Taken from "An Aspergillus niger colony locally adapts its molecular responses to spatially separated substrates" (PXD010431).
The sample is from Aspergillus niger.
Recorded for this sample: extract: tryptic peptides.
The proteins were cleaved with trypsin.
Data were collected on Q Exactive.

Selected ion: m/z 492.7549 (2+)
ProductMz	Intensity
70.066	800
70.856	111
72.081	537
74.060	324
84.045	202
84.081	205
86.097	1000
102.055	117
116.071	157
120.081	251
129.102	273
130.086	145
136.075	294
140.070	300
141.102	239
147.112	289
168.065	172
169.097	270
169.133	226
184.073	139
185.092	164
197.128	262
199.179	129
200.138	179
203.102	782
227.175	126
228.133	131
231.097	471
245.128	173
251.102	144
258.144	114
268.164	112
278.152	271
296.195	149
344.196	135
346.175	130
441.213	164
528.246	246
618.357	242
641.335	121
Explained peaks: 86.097 (immonium L/I), 203.102 (a2), 231.097 (b2), 74.060 (a1), 136.075 (immonium Y), 147.112 (y1), 129.102 (y1-H2O), 278.152 (y2), 528.246 (y4), 84.081 (immonium K-NH3), 84.045 (immonium E-H2O), 441.213 (y3), 130.086 (y1-NH3), 641.335 (y5), 102.055 (immonium E)
Assignment: TELLSYMK, probability 99%
Calculated monoisotopic mass: 983.4998 Da
Intensity explained: 48%
Cleavages seen: 6 of 7
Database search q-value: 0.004
Observed mass: 983.495 Da
Residues whose order the peaks leave open: T1-E2